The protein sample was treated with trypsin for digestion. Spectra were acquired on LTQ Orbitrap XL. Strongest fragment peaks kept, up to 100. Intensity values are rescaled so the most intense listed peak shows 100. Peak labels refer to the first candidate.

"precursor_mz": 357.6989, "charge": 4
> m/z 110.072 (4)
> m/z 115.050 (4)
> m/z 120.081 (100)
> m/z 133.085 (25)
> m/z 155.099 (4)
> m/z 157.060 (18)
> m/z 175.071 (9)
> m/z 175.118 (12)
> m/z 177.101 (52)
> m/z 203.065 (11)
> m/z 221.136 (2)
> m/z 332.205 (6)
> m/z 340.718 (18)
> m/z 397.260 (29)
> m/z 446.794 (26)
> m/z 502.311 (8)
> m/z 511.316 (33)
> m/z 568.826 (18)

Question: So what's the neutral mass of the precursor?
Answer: 1426.766 Da = 4 × (m/z − 1.00728).

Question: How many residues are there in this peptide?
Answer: 12 residues long.

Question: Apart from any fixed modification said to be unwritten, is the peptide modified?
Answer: No modifications to list.

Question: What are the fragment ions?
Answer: 120.081 -> imm F, 177.101 -> a2, 511.316 -> y8++, 397.260 -> y6++, 446.794 -> y7++, 568.826 -> y9++, 340.718 -> y5++, 175.118 -> y1, 203.065 -> SD internal, 175.071 -> SD-CO internal, 502.311 -> y8-H2O++, 332.205 -> y5-NH3++, 110.072 -> imm H

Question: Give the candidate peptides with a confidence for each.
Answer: GFSDEVIHVLRR, probability 99%

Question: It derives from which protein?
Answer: Acyl-[acyl-carrier-protein]--UDP-N-acetylglucosamine O-acyltransferase (lpxA, Q88MG8), residues 202 to 213.

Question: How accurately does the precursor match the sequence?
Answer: The deviation from the calculated m/z of 357.6993 is -1.1 ppm.

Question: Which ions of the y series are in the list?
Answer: y1, y5, y6, y7, y8 and y9.

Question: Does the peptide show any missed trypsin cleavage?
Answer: 1, C-terminal to R11.